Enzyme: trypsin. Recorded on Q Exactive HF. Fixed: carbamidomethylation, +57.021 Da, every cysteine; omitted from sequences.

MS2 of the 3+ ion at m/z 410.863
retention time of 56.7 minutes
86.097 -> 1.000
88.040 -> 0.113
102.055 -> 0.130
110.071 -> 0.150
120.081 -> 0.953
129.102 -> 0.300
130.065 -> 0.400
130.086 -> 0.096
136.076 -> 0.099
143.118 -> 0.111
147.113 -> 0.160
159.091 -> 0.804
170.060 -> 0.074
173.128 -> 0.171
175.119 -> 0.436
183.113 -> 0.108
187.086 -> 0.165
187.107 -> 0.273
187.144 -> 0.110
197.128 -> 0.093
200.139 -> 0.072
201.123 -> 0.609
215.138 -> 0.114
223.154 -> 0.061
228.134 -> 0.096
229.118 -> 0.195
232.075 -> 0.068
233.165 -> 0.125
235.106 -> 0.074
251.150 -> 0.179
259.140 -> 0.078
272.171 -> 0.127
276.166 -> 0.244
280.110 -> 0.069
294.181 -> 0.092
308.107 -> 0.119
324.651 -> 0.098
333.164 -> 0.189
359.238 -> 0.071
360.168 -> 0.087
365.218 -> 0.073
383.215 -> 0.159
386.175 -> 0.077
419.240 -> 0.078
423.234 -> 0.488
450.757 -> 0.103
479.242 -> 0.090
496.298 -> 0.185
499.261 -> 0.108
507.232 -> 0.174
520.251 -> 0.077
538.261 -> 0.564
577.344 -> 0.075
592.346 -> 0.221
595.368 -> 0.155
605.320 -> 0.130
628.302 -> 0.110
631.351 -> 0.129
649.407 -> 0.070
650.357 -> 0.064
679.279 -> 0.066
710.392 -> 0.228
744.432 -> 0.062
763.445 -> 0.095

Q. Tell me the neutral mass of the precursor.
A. 1229.567 Da, found by subtracting 1.00728 from the m/z and multiplying the difference by 3.

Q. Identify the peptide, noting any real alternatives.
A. KACFWDFTR 99%

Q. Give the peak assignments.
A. 175.119 -> y1 | 276.166 -> y2 | 423.234 -> y3 | 538.261 -> y4 | 200.139 -> b2 | 360.168 -> b3 | 259.140 -> y2-NH3 | 520.251 -> y4-H2O | 183.113 -> b2-NH3 | 88.040 -> immonium D | 120.081 -> immonium F | 159.091 -> immonium W